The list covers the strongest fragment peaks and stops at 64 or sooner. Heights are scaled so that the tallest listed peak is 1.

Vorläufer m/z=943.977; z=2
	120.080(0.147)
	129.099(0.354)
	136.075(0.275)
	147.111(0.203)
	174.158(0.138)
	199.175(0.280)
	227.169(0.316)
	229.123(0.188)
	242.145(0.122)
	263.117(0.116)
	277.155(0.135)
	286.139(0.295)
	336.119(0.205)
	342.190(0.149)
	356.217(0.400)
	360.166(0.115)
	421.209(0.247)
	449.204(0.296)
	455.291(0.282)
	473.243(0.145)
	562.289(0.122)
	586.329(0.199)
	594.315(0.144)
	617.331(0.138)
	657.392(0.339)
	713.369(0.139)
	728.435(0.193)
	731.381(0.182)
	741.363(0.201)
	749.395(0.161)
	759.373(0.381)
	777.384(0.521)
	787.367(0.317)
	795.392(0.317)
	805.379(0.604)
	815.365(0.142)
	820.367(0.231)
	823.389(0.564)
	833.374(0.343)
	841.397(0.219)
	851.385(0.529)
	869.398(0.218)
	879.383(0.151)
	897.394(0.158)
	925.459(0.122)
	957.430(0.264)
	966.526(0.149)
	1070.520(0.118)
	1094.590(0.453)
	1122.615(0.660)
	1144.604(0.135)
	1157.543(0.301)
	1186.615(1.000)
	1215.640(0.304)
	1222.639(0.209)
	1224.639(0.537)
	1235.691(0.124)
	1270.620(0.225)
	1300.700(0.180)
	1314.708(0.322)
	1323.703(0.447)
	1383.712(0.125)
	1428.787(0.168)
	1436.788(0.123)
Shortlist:
1) FDLGALLSLHGEASAEEK [strong]
Intensity explained: 10%
Cleavages seen: 7 of 17
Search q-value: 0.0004
Measured neutral mass: 1885.939 Da
Order not shown by the fragments: F1-A5, G11-E17
Ion assignments:
	120.080(0.147) (F immonium)
	129.099(0.354) (unassigned)
	136.075(0.275) (unassigned)
	147.111(0.203) (y1)
	174.158(0.138) (unassigned)
	199.175(0.280) (unassigned)
	227.169(0.316) (unassigned)
	229.123(0.188) (unassigned)
	242.145(0.122) (unassigned)
	263.117(0.116) (unassigned)
	277.155(0.135) (unassigned)
	286.139(0.295) (unassigned)
	336.119(0.205) (unassigned)
	342.190(0.149) (unassigned)
	356.217(0.400) (unassigned)
	360.166(0.115) (unassigned)
	421.209(0.247) (unassigned)
	449.204(0.296) (unassigned)
	455.291(0.282) (unassigned)
	473.243(0.145) (unassigned)
	562.289(0.122) (unassigned)
	586.329(0.199) (unassigned)
	594.315(0.144) (unassigned)
	617.331(0.138) (b6)
	657.392(0.339) (unassigned)
	713.369(0.139) (unassigned)
	728.435(0.193) (unassigned)
	731.381(0.182) (unassigned)
	741.363(0.201) (unassigned)
	749.395(0.161) (unassigned)
	759.373(0.381) (unassigned)
	777.384(0.521) (unassigned)
	787.367(0.317) (unassigned)
	795.392(0.317) (unassigned)
	805.379(0.604) (unassigned)
	815.365(0.142) (unassigned)
	820.367(0.231) (y8)
	823.389(0.564) (unassigned)
	833.374(0.343) (unassigned)
	841.397(0.219) (unassigned)
	851.385(0.529) (unassigned)
	869.398(0.218) (unassigned)
	879.383(0.151) (unassigned)
	897.394(0.158) (unassigned)
	925.459(0.122) (unassigned)
	957.430(0.264) (y9)
	966.526(0.149) (unassigned)
	1070.520(0.118) (y10)
	1094.590(0.453) (unassigned)
	1122.615(0.660) (unassigned)
	1144.604(0.135) (unassigned)
	1157.543(0.301) (y11)
	1186.615(1.000) (unassigned)
	1215.640(0.304) (unassigned)
	1222.639(0.209) (unassigned)
	1224.639(0.537) (unassigned)
	1235.691(0.124) (unassigned)
	1270.620(0.225) (y12)
	1300.700(0.180) (unassigned)
	1314.708(0.322) (unassigned)
	1323.703(0.447) (unassigned)
	1383.712(0.125) (y13)
	1428.787(0.168) (unassigned)
	1436.788(0.123) (unassigned)

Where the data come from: The digesting enzyme was trypsin.